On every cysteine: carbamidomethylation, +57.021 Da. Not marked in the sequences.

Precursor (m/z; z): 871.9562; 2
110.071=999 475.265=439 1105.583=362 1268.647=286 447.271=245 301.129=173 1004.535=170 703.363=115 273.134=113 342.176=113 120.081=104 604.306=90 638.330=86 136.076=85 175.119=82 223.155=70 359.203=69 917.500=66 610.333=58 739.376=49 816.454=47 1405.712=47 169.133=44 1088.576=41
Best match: (pyro)-QLIHYTSTLVSGTPSR
How sure: confident
Alternatives: none found
Modifications: cyclisation to pyroglutamate on the N-terminus
Elemental formula: C77H123N21O25
Bonds covered: 9 of 15
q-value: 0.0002
Order not fixed by the main ion series: Q1-I3, L9-V10, S11-T13, P14-S15
What each peak is: 110.071 is imm(H), 475.265 is b4+, 1105.583 is y11+, 1268.647 is y12+, 447.271 is a4+, 301.129 is int(HY), 1004.535 is y10+, 273.134 is int(HY-CO), 342.176 is y3-NH3+, 604.306 is y6+, 638.330 is b5+, 136.076 is imm(Y), 175.119 is y1+, 359.203 is y3+, 917.500 is y9+, 610.333 is a5+, 739.376 is b6+, 816.454 is y8+, 1405.712 is y13+

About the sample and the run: Species: Rattus norvegicus. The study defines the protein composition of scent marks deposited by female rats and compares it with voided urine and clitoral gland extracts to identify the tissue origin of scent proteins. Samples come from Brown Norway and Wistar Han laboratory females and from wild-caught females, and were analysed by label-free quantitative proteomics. The protease used was trypsin.